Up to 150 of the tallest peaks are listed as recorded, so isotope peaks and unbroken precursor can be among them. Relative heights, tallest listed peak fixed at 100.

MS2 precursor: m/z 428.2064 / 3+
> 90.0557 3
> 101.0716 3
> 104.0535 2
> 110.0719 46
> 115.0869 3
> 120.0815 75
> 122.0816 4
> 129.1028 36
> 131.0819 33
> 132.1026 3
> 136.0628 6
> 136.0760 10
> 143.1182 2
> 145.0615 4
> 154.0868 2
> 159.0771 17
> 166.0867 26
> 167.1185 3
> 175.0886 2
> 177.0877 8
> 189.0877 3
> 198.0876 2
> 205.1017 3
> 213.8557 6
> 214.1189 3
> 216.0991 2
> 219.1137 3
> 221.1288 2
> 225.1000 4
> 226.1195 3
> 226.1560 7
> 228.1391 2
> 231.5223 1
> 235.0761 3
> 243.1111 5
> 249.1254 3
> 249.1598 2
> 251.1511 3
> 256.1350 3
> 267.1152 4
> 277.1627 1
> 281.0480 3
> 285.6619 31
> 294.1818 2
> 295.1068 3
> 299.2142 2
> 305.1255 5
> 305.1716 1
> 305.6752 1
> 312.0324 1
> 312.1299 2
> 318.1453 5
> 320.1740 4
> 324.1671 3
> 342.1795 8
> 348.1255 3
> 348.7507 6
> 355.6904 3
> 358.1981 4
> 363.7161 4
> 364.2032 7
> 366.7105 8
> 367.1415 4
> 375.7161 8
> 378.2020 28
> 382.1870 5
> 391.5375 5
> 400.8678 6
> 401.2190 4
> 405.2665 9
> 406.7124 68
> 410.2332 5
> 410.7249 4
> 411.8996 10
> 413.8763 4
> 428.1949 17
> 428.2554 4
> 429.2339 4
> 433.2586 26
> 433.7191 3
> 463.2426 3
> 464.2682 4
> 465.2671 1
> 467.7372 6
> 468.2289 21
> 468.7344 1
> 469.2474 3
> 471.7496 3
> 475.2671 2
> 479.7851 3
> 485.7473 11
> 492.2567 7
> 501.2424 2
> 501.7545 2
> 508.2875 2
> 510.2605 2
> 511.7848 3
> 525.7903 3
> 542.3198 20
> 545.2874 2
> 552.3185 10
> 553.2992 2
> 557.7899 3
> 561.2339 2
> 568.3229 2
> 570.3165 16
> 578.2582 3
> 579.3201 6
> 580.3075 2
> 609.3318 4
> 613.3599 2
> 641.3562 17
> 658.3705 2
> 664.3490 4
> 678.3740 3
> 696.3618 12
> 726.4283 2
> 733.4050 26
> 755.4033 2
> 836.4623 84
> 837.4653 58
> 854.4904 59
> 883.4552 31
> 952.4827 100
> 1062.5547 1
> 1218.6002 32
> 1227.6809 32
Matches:
  RYLHANGASM(+15.99)F - 99%
Formula: C56H83N17O16S; Precursor mass error: +3.8 ppm; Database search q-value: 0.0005; Protein: Cytochrome b (MT-CYB, P00156); Taxon: Homo sapiens; Residues whose order the peaks leave open: R1-Y2
Labelled peaks: immonium M (104.0535), immonium H (110.0719), immonium F (120.0815), AS-CO internal (131.0819), immonium Y (136.0760), AS internal (159.0771), y1 (166.0867), GAS-H2O internal (198.0876), GAS internal (216.0991), SM(+15.99) internal (235.0761), ANG internal (243.1111), y2-CH4SO (249.1254), LH internal (251.1511), b4(2+) (285.6619), b2 (320.1740), b6(2+) (378.2020), a3 (405.2665), b7(2+) (406.7124), b3 (433.2586), b8-NH3(2+) (433.7191), b9(2+) (485.7473), a4 (542.3198), b4 (570.3165), y6-CH4SO (578.2582), a5 (613.3599), b5 (641.3562), b6 (755.4033), b8 (883.4552), b9-H2O (952.4827)

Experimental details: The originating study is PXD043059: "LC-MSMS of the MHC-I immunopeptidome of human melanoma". Sample species: Homo sapiens. Experimental condition: extract: MHC class I immunoprecipitated peptides. Digestion: none; peptides measured without protease treatment. Mass spectrometer: orbitrap.